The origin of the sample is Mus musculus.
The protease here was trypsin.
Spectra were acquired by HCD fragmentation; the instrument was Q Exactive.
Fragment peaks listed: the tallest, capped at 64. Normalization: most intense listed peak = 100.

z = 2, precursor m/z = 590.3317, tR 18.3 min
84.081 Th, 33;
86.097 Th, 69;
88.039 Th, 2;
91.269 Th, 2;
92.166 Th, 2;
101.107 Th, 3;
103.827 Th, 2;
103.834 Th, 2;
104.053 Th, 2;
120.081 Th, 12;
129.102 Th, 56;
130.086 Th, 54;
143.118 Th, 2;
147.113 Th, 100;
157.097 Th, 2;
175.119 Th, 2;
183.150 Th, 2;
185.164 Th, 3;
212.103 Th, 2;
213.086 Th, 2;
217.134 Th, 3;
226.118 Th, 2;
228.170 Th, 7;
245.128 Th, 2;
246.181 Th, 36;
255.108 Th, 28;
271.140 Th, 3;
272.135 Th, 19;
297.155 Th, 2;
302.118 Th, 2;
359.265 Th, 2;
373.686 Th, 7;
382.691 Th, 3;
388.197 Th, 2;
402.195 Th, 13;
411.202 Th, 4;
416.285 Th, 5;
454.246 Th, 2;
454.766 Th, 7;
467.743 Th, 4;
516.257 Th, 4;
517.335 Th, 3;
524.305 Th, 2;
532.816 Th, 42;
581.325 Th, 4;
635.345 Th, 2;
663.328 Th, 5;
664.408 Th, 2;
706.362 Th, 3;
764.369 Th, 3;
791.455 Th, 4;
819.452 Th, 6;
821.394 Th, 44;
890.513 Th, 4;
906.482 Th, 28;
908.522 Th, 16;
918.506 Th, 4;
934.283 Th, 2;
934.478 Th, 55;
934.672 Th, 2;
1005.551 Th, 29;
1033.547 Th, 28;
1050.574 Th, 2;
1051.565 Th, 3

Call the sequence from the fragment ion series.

With a charge of 2+, the precursor at m/z 590.3317 amounts to 1178.649 Da as a neutral molecule.

y ions in order from the C-terminus, measured from water plus a proton (19.018):
y1 147.113: +128.095 = K
y2 246.181: +99.068 = V
y3 359.265: +113.084 = L/I
y4 416.285: +57.020 = G
y5 517.335: +101.050 = T
y6 664.408: +147.073 = F
y8 908.522: +244.114 = maybe F + P, or L/I + M; order not shown
From the last y ion up to MH+: 271.13 = maybe D + R; order not shown

b ions in order from the N-terminus, measured from a proton (1.007):
b2 272.135: +271.128 = maybe D + R; order not shown
b4 516.257: +244.122 = maybe F + P, or L/I + M; order not shown
b5 663.328: +147.071 = F
b6 764.369: +101.041 = T
b7 821.394: +57.025 = G
b8 934.478: +113.084 = L/I
b9 1033.547: +99.069 = V
The whole peptide (MH+ - H2O) lies 128.10 above the last b ion, matching K

Result: <gap 271.128><gap 244.122>FTGLVK, incomplete where a mass is shown. I and L are not distinguished.

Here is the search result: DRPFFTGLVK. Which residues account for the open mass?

Gap 271.128 -> DR (271.128)
Gap 244.122 -> PF (244.121)
The whole peptide comes to 1178.645 Da, against 1178.649 measured.

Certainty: firm, 99%
Peak identities: y1 147.113, imm. L/I 86.097, y1-H2O 129.102, b8 934.478, y1-NH3 130.086, b7 821.394, y9++ 532.816, y2 246.181, imm. K-NH3 84.081, a9 1005.551, a8 906.482, b2-NH3 255.108, b9 1033.547, b2 272.135, y8 908.522, b7-H2O++ 402.195, imm. F 120.081, b6-H2O++ 373.686, y2-H2O 228.170, y8++ 454.766, y4 416.285, b5 663.328, b7++ 411.202, prec-H2O++ 581.325, b4 516.257, y8-H2O 890.513, b8++ 467.743, imm. K 101.107, b6 764.369, y5 517.335, PF-CO internal 217.134, b6++ 382.691, y9-NH3++ 524.305, PF internal 245.128, y3 359.265, a1 88.039, y6 664.408